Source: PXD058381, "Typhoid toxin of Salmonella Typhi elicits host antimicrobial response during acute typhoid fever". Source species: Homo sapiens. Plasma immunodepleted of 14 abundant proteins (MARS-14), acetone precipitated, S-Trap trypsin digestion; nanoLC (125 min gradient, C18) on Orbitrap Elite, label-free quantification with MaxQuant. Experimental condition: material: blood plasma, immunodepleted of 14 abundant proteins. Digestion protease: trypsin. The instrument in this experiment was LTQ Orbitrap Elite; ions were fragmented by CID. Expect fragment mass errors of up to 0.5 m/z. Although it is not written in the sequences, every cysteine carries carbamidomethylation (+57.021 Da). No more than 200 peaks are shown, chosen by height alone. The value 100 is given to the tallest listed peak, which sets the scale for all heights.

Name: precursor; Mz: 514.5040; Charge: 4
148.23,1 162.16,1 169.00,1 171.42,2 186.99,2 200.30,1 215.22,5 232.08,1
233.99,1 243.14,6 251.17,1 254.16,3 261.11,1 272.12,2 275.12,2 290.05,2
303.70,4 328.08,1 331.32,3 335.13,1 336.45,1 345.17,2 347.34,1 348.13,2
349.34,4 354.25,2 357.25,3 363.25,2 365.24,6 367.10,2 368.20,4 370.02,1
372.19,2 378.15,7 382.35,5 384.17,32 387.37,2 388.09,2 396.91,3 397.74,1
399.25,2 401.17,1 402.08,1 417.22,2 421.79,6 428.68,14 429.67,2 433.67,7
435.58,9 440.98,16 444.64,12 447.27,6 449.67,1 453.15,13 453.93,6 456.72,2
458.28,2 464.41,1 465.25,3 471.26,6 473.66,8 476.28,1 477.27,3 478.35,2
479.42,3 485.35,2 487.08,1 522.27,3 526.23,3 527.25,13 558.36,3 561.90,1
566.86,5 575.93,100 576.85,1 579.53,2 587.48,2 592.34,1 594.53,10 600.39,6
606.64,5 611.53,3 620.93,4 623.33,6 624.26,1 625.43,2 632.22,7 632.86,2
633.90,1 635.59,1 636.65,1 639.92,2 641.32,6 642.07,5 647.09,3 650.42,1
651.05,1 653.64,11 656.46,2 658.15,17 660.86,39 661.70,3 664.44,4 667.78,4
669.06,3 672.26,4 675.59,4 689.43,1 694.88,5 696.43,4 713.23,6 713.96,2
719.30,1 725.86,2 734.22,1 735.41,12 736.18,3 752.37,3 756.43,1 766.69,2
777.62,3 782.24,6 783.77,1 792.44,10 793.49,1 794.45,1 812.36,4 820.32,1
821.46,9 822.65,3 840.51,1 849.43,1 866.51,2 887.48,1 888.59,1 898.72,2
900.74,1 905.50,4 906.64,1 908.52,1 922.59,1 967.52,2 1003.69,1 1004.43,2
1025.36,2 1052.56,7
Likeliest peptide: NHLQLEGLFFTN(-17.03)GEHTSK
Confidence: weak, 55%
Precursor neutral mass: 2053.987 Da
Annotated peaks:
b3: 365.24
y10(3+): 384.17
y8(2+): 428.68
y12(3+): 440.98
b8(2+): 453.15
b9(2+): 527.25
y10(2+): 575.93
y6: 658.15
y12(2+): 660.86
b6: 735.41
b7 or b14(2+): 792.44
b8: 905.50
b8 iso1: 906.64
b9: 1052.56